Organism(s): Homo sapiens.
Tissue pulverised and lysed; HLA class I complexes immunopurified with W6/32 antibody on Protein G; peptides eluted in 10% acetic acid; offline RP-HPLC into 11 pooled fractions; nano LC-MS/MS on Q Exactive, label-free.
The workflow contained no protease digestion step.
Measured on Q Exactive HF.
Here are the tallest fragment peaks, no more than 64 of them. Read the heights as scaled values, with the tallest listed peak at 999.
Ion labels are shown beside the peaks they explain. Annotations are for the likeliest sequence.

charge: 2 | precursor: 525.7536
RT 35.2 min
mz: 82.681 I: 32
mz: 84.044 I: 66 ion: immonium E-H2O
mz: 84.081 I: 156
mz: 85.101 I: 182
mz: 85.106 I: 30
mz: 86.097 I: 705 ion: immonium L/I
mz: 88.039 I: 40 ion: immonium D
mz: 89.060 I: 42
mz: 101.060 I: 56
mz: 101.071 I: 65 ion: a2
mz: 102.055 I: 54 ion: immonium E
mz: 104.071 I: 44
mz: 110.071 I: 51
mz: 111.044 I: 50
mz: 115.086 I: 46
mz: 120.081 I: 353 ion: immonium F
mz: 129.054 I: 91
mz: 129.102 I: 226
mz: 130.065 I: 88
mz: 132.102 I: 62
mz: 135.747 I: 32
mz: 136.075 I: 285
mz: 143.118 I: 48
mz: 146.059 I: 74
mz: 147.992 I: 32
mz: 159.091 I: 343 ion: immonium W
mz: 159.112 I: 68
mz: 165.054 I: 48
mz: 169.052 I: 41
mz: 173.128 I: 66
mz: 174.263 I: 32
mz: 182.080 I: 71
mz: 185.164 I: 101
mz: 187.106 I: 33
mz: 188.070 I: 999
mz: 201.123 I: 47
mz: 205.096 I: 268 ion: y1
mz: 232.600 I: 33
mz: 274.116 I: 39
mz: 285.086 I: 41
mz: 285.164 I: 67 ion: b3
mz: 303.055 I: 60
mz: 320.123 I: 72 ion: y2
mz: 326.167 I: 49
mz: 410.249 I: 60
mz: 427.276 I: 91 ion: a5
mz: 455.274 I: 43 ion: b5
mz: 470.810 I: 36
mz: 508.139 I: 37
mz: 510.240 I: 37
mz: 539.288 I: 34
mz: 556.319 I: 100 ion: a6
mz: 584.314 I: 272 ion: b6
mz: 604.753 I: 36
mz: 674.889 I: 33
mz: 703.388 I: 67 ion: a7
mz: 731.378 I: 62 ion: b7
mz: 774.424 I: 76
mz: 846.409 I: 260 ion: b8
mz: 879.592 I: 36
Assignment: GARGIEFDW
Certainty: 99%
PTMs: none
Elemental formula: C48H67N13O14
Calculated monoisotopic mass: 1049.4930 Da
Explained intensity: 44%
Order not fixed by the main ion series: G1-R3, G4-I5